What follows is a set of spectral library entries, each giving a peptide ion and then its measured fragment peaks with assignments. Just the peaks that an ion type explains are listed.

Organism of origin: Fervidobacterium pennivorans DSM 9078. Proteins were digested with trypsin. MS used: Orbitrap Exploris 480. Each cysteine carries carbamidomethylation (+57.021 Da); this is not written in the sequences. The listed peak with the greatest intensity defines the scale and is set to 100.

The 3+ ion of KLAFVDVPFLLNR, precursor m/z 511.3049
[
(120.081,23) <imm. F>
(158.092,6) <y1-NH3>
(175.119,19) <y1>
(191.118,5) <int(AF-CO)>
(214.190,4) <a2>
(217.133,36) <int(PF-CO)>
(219.113,8) <int(AF)>
(228.133,3) <int(LN)>
(242.184,4) <b2>
(245.128,28) <int(PF)>
(261.162,4) <int(FL)>
(272.136,10) <y2-NH3>
(289.162,12) <y2>
(313.223,5) <b3>
(318.181,3) <int(AFV)>
(332.198,4) <int(LAF)>
(358.212,9) <int(PFL)>
(362.173,6) <int(FVD)>
(380.228,40) <y6(2+)>
(402.245,45) <y3>
(433.208,11) <int(AFVD)>
(460.290,10) <b4>
(515.330,73) <y4>
(559.360,11) <b5>
(646.389,5) <a6>
(656.378,3) <b6-H2O>
(662.397,78) <y5>
(674.385,64) <b6>
(742.425,4) <y6-NH3>
(745.461,10) <a7>
(759.451,100) <y6>
(773.457,29) <b7>
(1017.582,5) <b9>
]
P(correct): 0.99

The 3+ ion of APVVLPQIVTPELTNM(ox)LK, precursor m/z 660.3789
[
(129.103,39) <y1-H2O>
(130.086,8) <y1-NH3>
(141.102,13) <a2>
(147.113,19) <y1>
(169.097,30) <b2>
(169.133,19) <int(PV-CO)>
(173.129,17) <int(VT-CO)>
(197.128,23) <int(PV)>
(199.108,25) <int(TP)>
(201.123,20) <int(VT)>
(215.140,18) <int(LT)>
(226.119,63) <int(PQ)>
(227.103,29) <int(PE)>
(268.166,27) <b3>
(296.198,23) <int(PVV)>
(339.200,40) <int(LPQ)>
(367.235,33) <b4>
(407.232,12) <y3>
(409.280,16) <int(PVVL)>
(438.270,29) <int(VLPQ)>
(449.256,16) <y8-CH4SO(2+)>
(452.321,16) <a5>
(480.317,54) <b5>
(481.254,59) <y8(2+)>
(521.284,13) <y4>
(531.776,16) <y9(2+)>
(539.318,13) <int(PQIVT)>
(622.320,32) <y5>
(671.406,21) <y6-CH4SO>
(705.429,78) <b7>
(735.402,36) <y6>
(818.516,55) <b8>
(864.451,28) <y7>
(897.502,67) <y16-NH3(2+)>
(961.498,100) <y8>
(1062.550,30) <y9>
]
P(correct): 0.99

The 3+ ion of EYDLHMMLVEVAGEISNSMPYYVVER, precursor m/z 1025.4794
[
(129.066,6) <int(AG)>
(136.075,7) <imm. Y>
(175.119,16) <y1>
(185.164,9) <int(LV-CO)>
(187.071,9) <int(GE)>
(201.123,8) <int(IS)>
(202.082,5) <int(SN)>
(213.160,6) <int(LV)>
(228.134,5) <int(VAG)>
(229.118,10) <int(DL)>
(233.127,4) <int(PY-CO)>
(258.108,13) <int(AGE)>
(261.124,5) <int(PY)>
(289.115,5) <int(SNS)>
(304.163,6) <y2>
(357.177,6) <int(EVAG)>
(403.230,14) <y3>
(424.185,5) <int(PYY)>
(463.240,7) <y7(2+)>
(502.301,9) <y4>
(566.758,5) <b9(2+)>
(631.283,14) <b10(2+)>
(658.285,8) <b5>
(665.364,10) <y5>
(680.815,6) <b11(2+)>
(681.315,6) <b11(2+) 13C>
(789.320,12) <b6>
(828.426,6) <y6>
(902.351,5) <b7-H2O>
(920.360,14) <b7>
(925.477,100) <y7>
(1033.448,24) <b8>
(1056.516,28) <y8>
(1114.504,4) <b9-H2O>
(1132.516,28) <b9>
(1143.548,22) <y9>
(1240.554,5) <y10-NH3>
(1243.544,6) <b10-H2O>
(1257.591,24) <y10>
(1261.559,39) <b10>
(1326.613,4) <y11-H2O>
(1327.600,18) <y11-NH3>
(1344.624,52) <y11>
(1360.624,17) <b11>
(1431.671,8) <b12>
(1457.722,12) <y12>
(1488.680,4) <b13>
(1617.727,9) <b14>
(1643.783,7) <y14>
]
P(correct): 0.99

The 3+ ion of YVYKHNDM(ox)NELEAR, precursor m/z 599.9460
[
(136.076,100) <imm. Y>
(175.119,16) <y1>
(201.088,3) <int(EA)>
(235.144,64) <a2>
(246.156,20) <y2>
(263.139,12) <b2>
(292.165,5) <int(YK)>
(375.200,6) <y3>
(460.716,3) <b7(2+)>
(488.284,12) <y4>
(614.263,3) <y10-NH3(2+)>
(617.326,7) <y5>
(622.769,16) <y10(2+)>
(654.817,4) <y11-CH4SO(2+)>
(686.818,6) <y11(2+)>
(687.322,11) <y11(2+) 13C>
(731.366,9) <y6>
(736.346,10) <y12-CH4SO(2+)>
(759.830,4) <y12-NH3(2+)>
(768.348,14) <y12(2+)>
(785.883,4) <y13-CH4SO(2+)>
(814.406,5) <y7-CH4SO>
(817.887,3) <y13(2+)>
(929.439,4) <y8-CH4SO>
(1043.476,9) <y9-CH4SO>
(1107.477,7) <y9>
(1180.531,4) <y10-CH4SO>
(1181.545,4) <y10-CH4SO 13C>
]
P(correct): 0.99